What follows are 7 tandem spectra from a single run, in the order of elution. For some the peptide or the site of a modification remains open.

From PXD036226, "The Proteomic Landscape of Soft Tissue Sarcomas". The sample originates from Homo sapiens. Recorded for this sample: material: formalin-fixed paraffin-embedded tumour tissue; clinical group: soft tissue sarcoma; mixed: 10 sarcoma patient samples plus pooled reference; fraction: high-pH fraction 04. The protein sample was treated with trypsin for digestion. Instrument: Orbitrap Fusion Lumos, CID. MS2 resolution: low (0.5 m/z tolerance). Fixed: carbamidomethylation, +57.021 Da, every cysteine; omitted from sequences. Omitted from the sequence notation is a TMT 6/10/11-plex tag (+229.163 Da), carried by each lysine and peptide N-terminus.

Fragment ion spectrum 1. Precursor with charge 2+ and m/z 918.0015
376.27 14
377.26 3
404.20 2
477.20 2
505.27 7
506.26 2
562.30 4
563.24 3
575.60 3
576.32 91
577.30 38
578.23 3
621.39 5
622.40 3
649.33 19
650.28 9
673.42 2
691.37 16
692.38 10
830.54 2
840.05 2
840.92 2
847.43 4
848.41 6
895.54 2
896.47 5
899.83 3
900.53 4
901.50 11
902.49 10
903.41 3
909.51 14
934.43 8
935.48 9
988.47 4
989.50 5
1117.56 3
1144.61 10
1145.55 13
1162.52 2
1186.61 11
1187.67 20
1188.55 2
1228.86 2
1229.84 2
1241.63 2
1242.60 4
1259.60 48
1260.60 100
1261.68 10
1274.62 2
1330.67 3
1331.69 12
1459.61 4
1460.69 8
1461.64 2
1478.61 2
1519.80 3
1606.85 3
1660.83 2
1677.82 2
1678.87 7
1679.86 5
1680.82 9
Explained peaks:
- y1 +K, 376.27
- y3 +AE, 576.32
- y4 +N[Deamidated], 691.37
- y6 +PL, 901.50
- y7 +S, 988.47
- y9 +PT, 1186.61
- b2 +SS, 404.20
- b4 +TG, 562.30
- b5 +S, 649.33
- b7 +PT, 847.43
- b8 +S, 934.43
- b10 +PL, 1144.61
- b11 +N[Deamidated], 1259.60
- b13 +AE, 1459.61
- y4-H2O, 673.42
- b11-H2O, 1241.63
- b11-NH3, 1242.60
- a3, 477.20
- a5, 621.39
- y1 isotope, 377.26
- y3 isotope, 577.30
- b5 isotope, 650.28
Peptide matches:
* SSTGSPTSPLN[Deamidated]AEK (0.99)

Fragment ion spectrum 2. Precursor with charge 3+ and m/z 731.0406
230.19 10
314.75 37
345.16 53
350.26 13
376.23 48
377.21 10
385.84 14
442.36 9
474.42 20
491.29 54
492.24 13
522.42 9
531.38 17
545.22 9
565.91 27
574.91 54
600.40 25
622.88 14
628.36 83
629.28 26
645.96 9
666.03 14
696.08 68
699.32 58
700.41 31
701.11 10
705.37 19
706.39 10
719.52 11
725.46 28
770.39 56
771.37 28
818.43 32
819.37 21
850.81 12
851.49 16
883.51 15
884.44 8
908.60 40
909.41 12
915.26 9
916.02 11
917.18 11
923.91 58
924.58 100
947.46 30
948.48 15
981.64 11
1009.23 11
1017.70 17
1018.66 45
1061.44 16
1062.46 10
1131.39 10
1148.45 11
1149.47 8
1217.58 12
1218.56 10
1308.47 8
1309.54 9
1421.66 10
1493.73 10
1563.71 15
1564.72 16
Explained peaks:
- y1 +K, 376.23
- y2 +D, 491.29
- y3 +H, 628.36
- y3++, 314.75
- y4 +A, 699.32
- y4++, 350.26
- y5 +A, 770.39
- y5++, 385.84
- y6 +I, 883.51
- y6++, 442.36
- y9++ +NSC, 622.88
- y14++, 923.91
- b1 +N[Deamidated], 345.16
- b3 +SL, 545.22
- b4 +C, 705.37
- b5 +I, 818.43
- b6 +E, 947.46
- b7 +N, 1061.44
- b7++, 531.38
- b8 +S, 1148.45
- b8++, 574.91
- b9 +C, 1308.47
- b10 +I, 1421.66
- b12 +AA, 1563.71
- b13++ +H, 850.81
- b14++ +D, 908.60
- b9-H2O++, 645.96
- y7++ or b7-H2O++, 522.42
- y8++ or b8-H2O++, 565.91
- y1 isotope, 377.21
- y2 isotope, 492.24
- y3 isotope, 629.28
- y4 isotope, 700.41
- b4 isotope, 706.39
- y5 isotope, 771.37
- b5 isotope, 819.37
- y6 isotope, 884.44
- b6 isotope, 948.48
- b7 isotope, 1062.46
- b8 isotope, 1149.47
- b12 isotope, 1564.72
Peptide matches:
* N[Deamidated]SLCIENSCIAAHDK (0.99)

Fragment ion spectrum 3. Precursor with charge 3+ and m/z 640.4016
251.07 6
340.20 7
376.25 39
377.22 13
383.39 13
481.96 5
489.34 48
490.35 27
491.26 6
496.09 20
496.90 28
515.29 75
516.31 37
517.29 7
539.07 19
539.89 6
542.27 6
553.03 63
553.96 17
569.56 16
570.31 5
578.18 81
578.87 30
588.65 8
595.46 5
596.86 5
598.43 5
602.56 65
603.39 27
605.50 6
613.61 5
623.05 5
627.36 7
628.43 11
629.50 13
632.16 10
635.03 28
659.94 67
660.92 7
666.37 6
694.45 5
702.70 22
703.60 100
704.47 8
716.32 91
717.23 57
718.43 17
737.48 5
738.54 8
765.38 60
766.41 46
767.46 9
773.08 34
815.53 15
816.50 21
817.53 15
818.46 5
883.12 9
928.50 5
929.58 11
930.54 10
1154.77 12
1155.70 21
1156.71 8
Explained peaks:
- y1 +K, 376.25
- y2 +L, 489.34
- y3 +L, 602.56
- y5 +VN[Deamidated], 816.50
- y6 +I, 929.58
- y8 +PQ, 1154.77
- y8++, 578.18
- b3 +IGD, 515.29
- b4 +L, 628.43
- b5 +H, 765.38
- b5++, 383.39
- b7++ +PQ, 496.09
- b11++, 716.32
- a5, 737.48
- y1 isotope, 377.22
- y3 isotope, 603.39
Peptide matches:
* IGDLHPQIVN[Deamidated]LLK (0.60)
* IGDLHPQ[Deamidated]IVNLLK (0.35)
The fragments leave the site open.

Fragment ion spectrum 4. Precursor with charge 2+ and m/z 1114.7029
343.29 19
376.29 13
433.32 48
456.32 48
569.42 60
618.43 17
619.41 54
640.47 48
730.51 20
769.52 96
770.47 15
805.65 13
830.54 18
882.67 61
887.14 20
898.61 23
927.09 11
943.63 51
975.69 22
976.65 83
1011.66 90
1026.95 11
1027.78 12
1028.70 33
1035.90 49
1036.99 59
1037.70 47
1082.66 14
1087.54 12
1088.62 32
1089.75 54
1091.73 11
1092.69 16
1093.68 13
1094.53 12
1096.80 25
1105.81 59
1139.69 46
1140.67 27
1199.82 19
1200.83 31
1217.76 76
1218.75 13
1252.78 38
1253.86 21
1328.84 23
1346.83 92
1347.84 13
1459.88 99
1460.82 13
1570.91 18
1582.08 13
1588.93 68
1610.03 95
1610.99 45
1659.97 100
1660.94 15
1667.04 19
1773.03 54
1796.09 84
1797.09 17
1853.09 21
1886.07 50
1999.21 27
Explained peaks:
- y1 +K, 376.29
- y2 +G, 433.32
- y4 +GQ[Deamidated], 619.41
- y5 +K, 976.65
- y6 +L, 1089.75
- y7 +Q, 1217.76
- y8 +E, 1346.83
- y9 +L, 1459.88
- y9++, 730.51
- y10 +E, 1588.93
- y11 +A, 1659.97
- y11++, 830.54
- y12 +L, 1773.03
- y12++, 887.14
- y13 +L, 1886.07
- y13++, 943.63
- b1 +I, 343.29
- b2 +L, 456.32
- b3 +L, 569.42
- b4 +A, 640.47
- b5 +E, 769.52
- b6 +L, 882.67
- b7 +E, 1011.66
- b8 +Q, 1139.69
- b9 +L, 1252.78
- b10 +K, 1610.03
- b10++, 805.65
- b11 +G, 1667.04
- b12 +Q[Deamidated], 1796.09
- b12++, 898.61
- b13 +G, 1853.09
- b13++, 927.09
- y8-H2O, 1328.84
- y10-H2O, 1570.91
- a10, 1582.08
- parent-H2O++, 1105.81
- b5 isotope, 770.47
- b8 isotope, 1140.67
- y7 isotope, 1218.75
- b9 isotope, 1253.86
- y8 isotope, 1347.84
- y9 isotope, 1460.82
- b10 isotope, 1610.99
- y11 isotope, 1660.94
- b12 isotope, 1797.09
Peptide matches:
* ILLAELEQLKGQ[Deamidated]GK (0.85)
* ILLAELEQ[Deamidated]LKGQGK (0.15)
The fragments leave the site open.

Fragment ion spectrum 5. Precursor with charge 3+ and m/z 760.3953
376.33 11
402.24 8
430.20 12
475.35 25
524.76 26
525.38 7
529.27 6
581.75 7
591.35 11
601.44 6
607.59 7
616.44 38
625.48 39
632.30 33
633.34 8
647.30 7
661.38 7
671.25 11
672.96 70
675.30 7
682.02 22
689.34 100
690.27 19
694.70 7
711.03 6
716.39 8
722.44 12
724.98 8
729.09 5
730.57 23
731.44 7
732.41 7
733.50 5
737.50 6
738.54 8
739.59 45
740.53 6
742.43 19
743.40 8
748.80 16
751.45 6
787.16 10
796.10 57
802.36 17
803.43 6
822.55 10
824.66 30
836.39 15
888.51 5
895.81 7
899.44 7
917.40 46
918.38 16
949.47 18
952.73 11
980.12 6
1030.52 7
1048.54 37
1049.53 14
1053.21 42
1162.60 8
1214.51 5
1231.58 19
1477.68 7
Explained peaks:
- y3 +NIR, 402.24
- y5 +N[Deamidated]D, 632.30
- y6 +G, 689.34
- y7 +I, 802.36
- y8 +D, 917.40
- y11 +NSL, 1231.58
- y11++, 616.44
- b3 +DFV, 591.35
- b5 +MN, 836.39
- b6 +L, 949.47
- b6++, 475.35
- b7 +V, 1048.54
- b7++, 524.76
- b8 +N, 1162.60
- b9++ +S, 625.48
- b10++ +L, 682.02
- b11 +D, 1477.68
- b11++, 739.59
- b12++ +I, 796.10
- b13++ +G, 824.66
- b17++, 1053.21
- y6-H2O, 671.25
- y8-H2O, 899.44
- y11-NH3, 1214.51
- b10-H2O++, 672.96
- b11-H2O++, 730.57
- b12-H2O++, 787.16
- b4 or y13++, 722.44
- y5 isotope, 633.34
- y6 isotope, 690.27
- y7 isotope, 803.43
- y8 isotope, 918.38
- b7 isotope, 1049.53
Peptide matches:
* DFVMNLVNSLDIGN[Deamidated]DNIR (0.85)
* DFVMNLVNSLDIGNDN[Deamidated]IR (0.05)
The fragments leave the site open.

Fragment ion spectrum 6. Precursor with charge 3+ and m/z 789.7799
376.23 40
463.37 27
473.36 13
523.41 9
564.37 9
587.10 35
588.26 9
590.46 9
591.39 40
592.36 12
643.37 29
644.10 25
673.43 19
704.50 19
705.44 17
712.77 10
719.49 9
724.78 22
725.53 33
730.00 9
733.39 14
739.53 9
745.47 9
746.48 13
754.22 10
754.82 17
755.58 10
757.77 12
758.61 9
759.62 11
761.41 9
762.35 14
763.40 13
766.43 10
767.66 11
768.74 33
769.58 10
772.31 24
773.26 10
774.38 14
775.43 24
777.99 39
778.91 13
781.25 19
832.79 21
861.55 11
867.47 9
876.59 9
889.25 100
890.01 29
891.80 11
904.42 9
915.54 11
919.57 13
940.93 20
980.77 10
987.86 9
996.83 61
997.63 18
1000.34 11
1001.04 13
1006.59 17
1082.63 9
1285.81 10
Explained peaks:
- y1 +K, 376.23
- y2 +S, 463.37
- y3 +Q, 591.39
- y4 +I, 704.50
- y6 +SQ, 919.57
- y7 +Y, 1082.63
- b6, 915.54
- b8++ +QE, 587.10
- b9 +I, 1285.81
- b9++, 643.37
- b11++ +YS, 768.74
- b13++ +QI, 889.25
- b15++ +QS, 996.83
- b11-H2O++, 759.62
- y3 isotope, 592.36
Peptide matches:
* MAEQIIQEIYSQIQSK (0.90)

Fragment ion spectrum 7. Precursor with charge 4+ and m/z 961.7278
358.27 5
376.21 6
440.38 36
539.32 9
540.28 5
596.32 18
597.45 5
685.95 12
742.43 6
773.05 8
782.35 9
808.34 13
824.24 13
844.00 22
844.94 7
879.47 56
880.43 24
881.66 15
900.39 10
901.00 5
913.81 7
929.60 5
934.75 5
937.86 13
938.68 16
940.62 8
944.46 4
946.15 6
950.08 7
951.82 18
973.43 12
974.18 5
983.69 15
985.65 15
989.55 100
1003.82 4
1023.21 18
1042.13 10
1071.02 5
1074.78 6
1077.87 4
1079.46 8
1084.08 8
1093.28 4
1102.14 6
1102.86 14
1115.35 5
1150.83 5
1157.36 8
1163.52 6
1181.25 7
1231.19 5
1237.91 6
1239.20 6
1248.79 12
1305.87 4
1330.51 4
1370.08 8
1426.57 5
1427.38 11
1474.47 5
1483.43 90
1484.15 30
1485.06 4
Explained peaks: none made
Peptide matches: no confident match